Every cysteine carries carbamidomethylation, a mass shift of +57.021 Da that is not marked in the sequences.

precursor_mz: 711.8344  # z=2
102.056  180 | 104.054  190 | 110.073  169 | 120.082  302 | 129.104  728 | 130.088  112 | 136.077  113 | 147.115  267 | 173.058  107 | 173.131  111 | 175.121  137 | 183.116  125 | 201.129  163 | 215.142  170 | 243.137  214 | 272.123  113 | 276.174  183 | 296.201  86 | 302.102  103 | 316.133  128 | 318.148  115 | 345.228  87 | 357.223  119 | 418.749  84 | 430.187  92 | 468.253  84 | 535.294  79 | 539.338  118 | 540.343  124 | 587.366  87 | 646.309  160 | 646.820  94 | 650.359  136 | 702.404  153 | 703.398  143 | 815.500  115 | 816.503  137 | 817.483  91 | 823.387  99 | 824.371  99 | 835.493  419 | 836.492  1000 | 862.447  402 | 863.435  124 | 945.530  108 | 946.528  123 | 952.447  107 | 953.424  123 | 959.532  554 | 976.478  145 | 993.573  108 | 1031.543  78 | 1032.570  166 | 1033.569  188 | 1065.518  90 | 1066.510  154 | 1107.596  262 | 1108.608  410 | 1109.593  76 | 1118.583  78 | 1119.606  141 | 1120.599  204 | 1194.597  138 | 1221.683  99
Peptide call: MPSMNPDGFEAVK
Certainty: very high, 99%
Precursor mass error: +15.7 ppm
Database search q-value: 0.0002
Protein: Carboxypeptidase M (CPM, P14384)
Taxon: Homo sapiens
Cleavage: one end was not made by the enzyme
Matched peaks: y1 (147.115); y6 (650.359); y8 (862.447); y9 (976.478); y12 2+ (646.309); b3 (316.133); y1-H2O (129.104); y1-NH3 (130.088); Imm-E (102.056); Imm-M (104.054); Imm-F (120.082)

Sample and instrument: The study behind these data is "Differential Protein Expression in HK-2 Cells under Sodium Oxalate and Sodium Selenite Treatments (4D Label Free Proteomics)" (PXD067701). Organism: Homo sapiens. Recorded for this sample: strain: HK-2; material: cells. Protein cleavage by trypsin. These are HCD spectra acquired on Q Exactive.